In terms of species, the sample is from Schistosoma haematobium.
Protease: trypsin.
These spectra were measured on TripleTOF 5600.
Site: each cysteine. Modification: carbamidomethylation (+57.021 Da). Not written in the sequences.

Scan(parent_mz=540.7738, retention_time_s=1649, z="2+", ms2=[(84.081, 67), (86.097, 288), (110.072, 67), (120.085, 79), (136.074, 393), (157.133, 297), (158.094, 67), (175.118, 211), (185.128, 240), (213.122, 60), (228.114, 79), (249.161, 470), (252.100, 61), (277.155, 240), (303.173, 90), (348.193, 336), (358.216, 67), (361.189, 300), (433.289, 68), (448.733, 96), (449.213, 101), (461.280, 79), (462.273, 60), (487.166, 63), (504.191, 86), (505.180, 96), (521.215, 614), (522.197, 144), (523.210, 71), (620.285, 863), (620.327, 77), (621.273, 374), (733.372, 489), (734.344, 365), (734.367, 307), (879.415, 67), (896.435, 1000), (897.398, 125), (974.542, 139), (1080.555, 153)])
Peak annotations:
- 84.081: imm K-NH3
- 86.097: imm L/I
- 136.074: imm Y
- 157.133: a2
- 185.128: b2
- 249.161: int. YL-CO
- 277.155: int. YL
- 348.193: b3
- 433.289: a4
- 448.733: y7++
- 461.280: b4
- 523.210: y4
- 620.285: y5
- 733.372: y6
- 734.367: y6 M+1
- 879.415: y7-NH3
- 896.435: y7
- 1080.555: precursor
Sequence: IAYLPCDTK
Probability: 95%
Modified residues: only the fixed ones; Theoretical neutral mass: 1079.5321 Da; Matched intensity: 62%; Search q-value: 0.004; Order not shown by the fragments: I1-A2, C6-K9